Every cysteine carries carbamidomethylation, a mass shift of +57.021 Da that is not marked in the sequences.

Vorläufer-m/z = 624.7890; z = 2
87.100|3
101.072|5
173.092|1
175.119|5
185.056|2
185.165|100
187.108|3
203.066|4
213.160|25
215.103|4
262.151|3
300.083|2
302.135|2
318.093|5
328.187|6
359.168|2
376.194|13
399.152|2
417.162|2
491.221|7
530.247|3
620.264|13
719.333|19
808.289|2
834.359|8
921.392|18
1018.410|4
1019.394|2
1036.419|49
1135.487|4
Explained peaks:
175.119,y1
262.151,y2
376.194,y3
491.221,y4
620.264,y5
719.333,y6
834.359,y7
921.392,y8
1036.419,y9
1135.487,y10
213.160,b2
328.187,b3
530.247,b5
359.168,y3-NH3
1018.410,y9-H2O
1019.394,y9-NH3
185.165,a2
185.056,int. DS-H2O
187.108,int. VD-CO
203.066,int. DS
215.103,int. VD
300.083,int. DSD-H2O
302.135,int. VDS
318.093,int. DSD
417.162,int. VDSD
Best candidate: LVDSDVEDNSR
Confidence in the match: 0.99
Modifications: none; Molecular formula: C49H81N15O23; Calculated monoisotopic mass: 1247.5630 Da; Precursor error: +0.4 ppm; Matched intensity: 96%; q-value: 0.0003; Order not shown by the fragments: none

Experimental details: Peptides were produced with trypsin as the protease. The peptides were measured on Q Exactive.